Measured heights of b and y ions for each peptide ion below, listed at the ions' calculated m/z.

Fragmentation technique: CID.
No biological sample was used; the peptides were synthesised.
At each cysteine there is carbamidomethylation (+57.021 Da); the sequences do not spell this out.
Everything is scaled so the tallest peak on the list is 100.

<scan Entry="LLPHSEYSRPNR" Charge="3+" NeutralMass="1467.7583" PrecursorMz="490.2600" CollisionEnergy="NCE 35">
<moz>175.119 227.175 231.147 271.662 274.663 289.162 315.178 324.228 339.184 386.215 396.709 420.716 461.230 461.287 464.232 504.746 542.283 542.316 548.319 573.276 590.809 621.802 629.348 677.362 678.344 792.411 840.425 921.454 1008.486</moz>
<intensity>1 6 1 1 1 1 1 1 1 4 2 1 1 1 1 8 1 1 1 3 1 100 1 1 1 1 1 1 1</intensity>
<label>"y_1" "b_2" "b_4^2" "y_4^2" "b_5^2" "y_2" "y_5^2" "b_3" "b_6^2" "y_3" "y_6^2" "b_7^2" "y_7^2" "b_4" "b_8^2" "y_8^2" "b_9^2" "y_4" "b_5" "y_9^2" "b_10^2" "y_10^2" "y_5" "b_6" "y_11^2" "y_6" "b_7" "y_7" "y_8"</label>
</scan>

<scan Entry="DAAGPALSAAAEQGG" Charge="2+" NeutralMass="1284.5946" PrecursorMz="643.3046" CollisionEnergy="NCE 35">
<moz>187.071 258.108 261.119 315.130 390.162 412.183 461.199 483.220 532.236 596.304 603.273 683.336 690.305 754.373 803.389 825.410 874.427 896.447 971.479 1025.490 1028.501 1099.538 1153.548</moz>
<intensity>1 10 11 4 20 2 39 8 24 99 29 26 100 20 12 53 1 56 7 26 33 1 7</intensity>
<label>"b_2" "b_3" "y_3" "b_4" "y_4" "b_5" "y_5" "b_6" "y_6" "b_7" "y_7" "b_8" "y_8" "b_9" "y_9" "b_10" "y_10" "b_11" "y_11" "b_12" "y_12" "y_13" "b_13"</label>
</scan>

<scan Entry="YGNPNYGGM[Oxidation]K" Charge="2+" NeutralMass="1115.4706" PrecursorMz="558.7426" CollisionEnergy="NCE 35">
<moz>221.092 286.131 294.148 335.135 351.170 391.679 408.191 432.188 448.700 477.211 546.231 571.254 685.297 709.294 766.315 782.350 823.337 896.393 953.415 970.372</moz>
<intensity>9 1 1 30 2 6 14 5 28 1 3 7 5 6 2 100 1 9 6 3</intensity>
<label>"b_2" "y_5^2" "y_2" "b_3" "y_3" "y_7^2" "y_4" "b_4" "y_8^2" "y_9^2" "b_5" "y_5" "y_6" "b_6" "b_7" "y_7" "b_8" "y_8" "y_9" "b_9"</label>
</scan>